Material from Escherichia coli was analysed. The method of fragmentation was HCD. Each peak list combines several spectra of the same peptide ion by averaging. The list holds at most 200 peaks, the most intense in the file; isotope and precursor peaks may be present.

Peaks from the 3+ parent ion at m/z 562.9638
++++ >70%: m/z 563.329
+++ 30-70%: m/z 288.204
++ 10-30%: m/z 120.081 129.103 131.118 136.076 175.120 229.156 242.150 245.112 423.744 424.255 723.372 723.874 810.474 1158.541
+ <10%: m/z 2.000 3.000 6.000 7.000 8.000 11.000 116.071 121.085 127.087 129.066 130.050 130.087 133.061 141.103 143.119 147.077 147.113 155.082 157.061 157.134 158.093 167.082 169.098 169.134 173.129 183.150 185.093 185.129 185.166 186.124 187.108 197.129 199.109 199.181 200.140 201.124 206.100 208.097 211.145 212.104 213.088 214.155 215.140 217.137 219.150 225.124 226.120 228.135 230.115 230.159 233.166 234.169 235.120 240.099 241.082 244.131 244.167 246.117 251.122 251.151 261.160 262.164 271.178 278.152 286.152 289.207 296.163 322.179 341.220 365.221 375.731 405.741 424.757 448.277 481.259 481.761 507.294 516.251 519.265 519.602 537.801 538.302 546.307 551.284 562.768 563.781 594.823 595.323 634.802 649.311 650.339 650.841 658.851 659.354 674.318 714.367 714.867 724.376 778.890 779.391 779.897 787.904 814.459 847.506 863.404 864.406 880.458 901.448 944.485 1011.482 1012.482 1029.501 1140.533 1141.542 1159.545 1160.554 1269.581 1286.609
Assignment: LQEQNIDSLRSDLR
How sure: 99%
Explained intensity: 31%
Backbone bonds with an ion: 8 of 13
Protein: Protein translocase subunit SecD (secD, P0AG90)
Position in protein: 146-159
Order not fixed by the main ion series: L1-Q2, S8-D12
Peak identities: 158.093 = y1-NH3+, 175.120 = y1+, 214.155 = a2+, 225.124 = b2-NH3+, 242.150 = b2+, 271.178 = y2-NH3+, 288.204 = y2+, 289.207 = y2+ 13C, 423.744 = y7++, 481.259 = y8++, 481.761 = y8++ 13C, 537.801 = y9++, 538.302 = y9++ 13C, 594.823 = y10++, 595.323 = y10++ 13C, 650.339 = y11-NH3++, 650.841 = y11-NH3++ 13C, 658.851 = y11++, 659.354 = y11++ 13C, 714.367 = y12-H2O++, 714.867 = y12-H2O++ 13C, 723.372 = y12++, 723.874 = y12++ 13C, 724.376 = y12++ 13C2, 778.890 = y13-NH3++, 779.391 = y13-NH3++ 13C, 779.897 = y13-NH3++ 13C2, 944.485 = y8-NH3+